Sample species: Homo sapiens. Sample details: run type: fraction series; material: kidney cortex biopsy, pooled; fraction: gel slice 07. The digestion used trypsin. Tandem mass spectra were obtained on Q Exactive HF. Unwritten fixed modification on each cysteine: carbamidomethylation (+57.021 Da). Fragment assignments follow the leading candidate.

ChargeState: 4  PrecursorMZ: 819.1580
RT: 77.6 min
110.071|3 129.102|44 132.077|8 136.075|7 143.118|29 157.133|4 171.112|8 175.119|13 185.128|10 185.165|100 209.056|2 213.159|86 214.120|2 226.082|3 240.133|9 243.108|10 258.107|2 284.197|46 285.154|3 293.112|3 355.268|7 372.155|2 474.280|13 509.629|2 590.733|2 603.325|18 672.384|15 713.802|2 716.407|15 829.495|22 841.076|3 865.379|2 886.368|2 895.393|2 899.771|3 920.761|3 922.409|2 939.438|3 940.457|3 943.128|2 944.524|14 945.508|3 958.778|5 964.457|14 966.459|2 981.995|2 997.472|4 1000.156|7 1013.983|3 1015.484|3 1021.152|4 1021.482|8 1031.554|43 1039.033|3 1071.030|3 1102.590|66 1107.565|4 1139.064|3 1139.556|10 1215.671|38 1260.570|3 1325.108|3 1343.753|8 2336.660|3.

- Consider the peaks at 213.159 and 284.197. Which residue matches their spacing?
  Taking the difference yields 71.038, in agreement with alanine (A), residue mass 71.037.

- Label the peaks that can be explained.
  175.119 [y1], 474.280 [y3], 603.325 [y4], 716.407 [y5], 829.495 [y6], 944.524 [y7], 1031.554 [y8], 1102.590 [y9], 1215.671 [y10], 1343.753 [y11], 672.384 [y11++], 940.457 [y15++], 1013.983 [y16++], 1139.064 [y18++], 1325.108 [y21++], 964.457 [y23+++], 997.472 [y24+++], 1021.152 [y25+++], 213.159 [b2], 284.197 [b3], 981.995 [y16-CH4SO++], 185.165 [a2], 143.118 [internal-AV-CO], 157.133 [internal-LA-CO], 171.112 [internal-AV], 185.128 [internal-LA], 214.120 [internal-VN], 243.108 [internal-NQ], 258.107 [internal-QE], 285.154 [internal-AVN], 293.112 [internal-YE], 110.071 [immonium H], 136.075 [immonium Y], 1021.482 [y25+++ isotope]

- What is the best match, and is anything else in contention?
  VLAVNQENEHLM[Oxidation]EDYEKLASDLLEWIR (almost certain, 99%)